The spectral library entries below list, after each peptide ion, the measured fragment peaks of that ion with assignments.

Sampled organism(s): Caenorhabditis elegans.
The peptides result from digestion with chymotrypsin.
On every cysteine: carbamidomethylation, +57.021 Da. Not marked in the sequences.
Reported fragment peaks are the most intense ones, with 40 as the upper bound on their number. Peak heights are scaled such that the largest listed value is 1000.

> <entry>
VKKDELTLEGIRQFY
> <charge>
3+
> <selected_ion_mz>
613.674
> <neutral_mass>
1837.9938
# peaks
783.416 = 1000 [y6]
912.458 = 951 [y7]
302.150 = 423
1025.541 = 307 [y8]
182.081 = 208 [y1]
894.448 = 180 [y7-H2O]
187.144 = 148 [int(LT-CO)]
188.071 = 143
1526.810 = 136
814.468 = 129 [b7]
726.394 = 124 [y5]
796.458 = 117 [b7-H2O]
685.426 = 116 [a6]
233.165 = 114
215.139 = 109 [int(LT)]
1126.589 = 106 [y9]
1710.933 = 104
1379.744 = 99
261.160 = 98
205.097 = 97
713.421 = 96 [b6]
715.400 = 89
165.055 = 88
313.187 = 85
243.134 = 83 [int(EL)]
417.217 = 78
899.557 = 76
332.197 = 74
1639.898 = 71
183.149 = 70
881.547 = 70
1266.654 = 69
697.394 = 67
211.144 = 66 [b2-NH3]
228.171 = 64 [b2]
785.444 = 64
932.503 = 64
159.092 = 62
569.301 = 61
828.483 = 61
END
Certainty: firm

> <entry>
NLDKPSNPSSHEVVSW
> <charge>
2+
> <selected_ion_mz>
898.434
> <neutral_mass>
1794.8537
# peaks
465.199 = 1000
1306.604 = 1000 [b12]
836.354 = 684
228.134 = 642 [b2]
200.139 = 640 [a2]
284.124 = 525
935.424 = 451
1405.672 = 348 [b13]
244.129 = 317
226.119 = 304
639.808 = 295
215.139 = 293
599.324 = 288
1040.504 = 278 [b10]
249.123 = 276
169.097 = 265
1325.612 = 260 [y12]
301.151 = 259
402.199 = 259
292.129 = 256 [y2]
303.130 = 255
1034.494 = 254
1177.563 = 250 [b11]
637.294 = 235 [int(PSSHEV)]
343.161 = 233 [b3]
1149.569 = 221 [a11]
221.129 = 220
538.225 = 205 [int(PSSHE)]
1079.477 = 202
1022.489 = 195 [b10-H2O]
500.254 = 192
297.108 = 191
389.182 = 179
486.240 = 173
707.314 = 168
580.279 = 165 [b11-H2O^2]
187.144 = 165
299.136 = 165 [int(PSN)]
808.359 = 164
183.113 = 157
END
Certainty: firm

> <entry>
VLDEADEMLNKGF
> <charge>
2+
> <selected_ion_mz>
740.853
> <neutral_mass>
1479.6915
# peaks
185.165 = 1000 [a2]
229.155 = 792
380.157 = 724
240.098 = 515
245.077 = 475
213.160 = 372 [b2]
351.203 = 334 [y3]
316.114 = 305 [int(DEA)]
465.246 = 294 [y4]
1268.543 = 282 [y11]
129.102 = 267
311.135 = 266
226.119 = 246
243.145 = 246
328.187 = 231 [b3]
712.409 = 216
398.167 = 211
560.183 = 179
229.118 = 172
578.329 = 164 [y5]
376.117 = 159 [int(DEM)]
691.224 = 148
953.437 = 124 [y8]
1024.473 = 124 [y9]
217.082 = 107
709.370 = 107 [y6]
431.141 = 100 [int(DEAD)]
447.154 = 98 [int(ADEM)]
166.086 = 95 [y1]
804.307 = 88
1251.516 = 83 [y11-NH3]
212.103 = 78
209.092 = 78
339.202 = 77
429.198 = 73 [int(LDEA)]
838.411 = 71 [y7]
613.341 = 71
1103.460 = 69
542.173 = 68
1153.517 = 68 [y10]
END
Certainty: firm